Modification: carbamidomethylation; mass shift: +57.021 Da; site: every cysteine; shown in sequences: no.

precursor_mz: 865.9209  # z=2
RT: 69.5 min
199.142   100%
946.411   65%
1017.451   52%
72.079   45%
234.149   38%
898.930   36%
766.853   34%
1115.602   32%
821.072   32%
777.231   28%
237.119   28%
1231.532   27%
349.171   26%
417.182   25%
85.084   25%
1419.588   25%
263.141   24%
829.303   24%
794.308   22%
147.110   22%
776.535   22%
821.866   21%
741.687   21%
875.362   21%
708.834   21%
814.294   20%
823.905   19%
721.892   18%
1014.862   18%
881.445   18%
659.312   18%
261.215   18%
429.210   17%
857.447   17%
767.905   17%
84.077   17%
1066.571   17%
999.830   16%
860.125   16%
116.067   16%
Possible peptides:
#1 VVIGMDVAASEFYDSK - almost certain
Modified residues: none
Calculated monoisotopic mass: 1729.8233 Da
Error: +2.3 ppm
Explained intensity: 44%
Bonds covered: 9 of 15
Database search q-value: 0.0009
Observed mass: 1729.827 Da
Stretches of unproven order: G4-M5, D6-V7, S10-E11, F12-Y13, S15-K16
Peaks accounted for: imm(V) = 72.079 | b2 = 199.142 | y2 = 234.149 | y3 = 349.171 | internal-IGMD = 417.182 | y5 = 659.312 | y14^2 = 766.853 | y7 = 875.362 | y8 = 946.411 | y9 = 1017.451 | y11 = 1231.532 | y13 = 1419.588

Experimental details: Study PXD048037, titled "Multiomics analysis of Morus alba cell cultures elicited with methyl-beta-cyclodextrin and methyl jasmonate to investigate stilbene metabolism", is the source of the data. organism=Morus alba. Conditions of this sample: material: suspension culture cells; extract: total protein, phenol extraction, tryptic digest. Protein cleavage by trypsin. Data were collected with CID fragmentation on 6550 iFunnel Q-TOF LC/MS.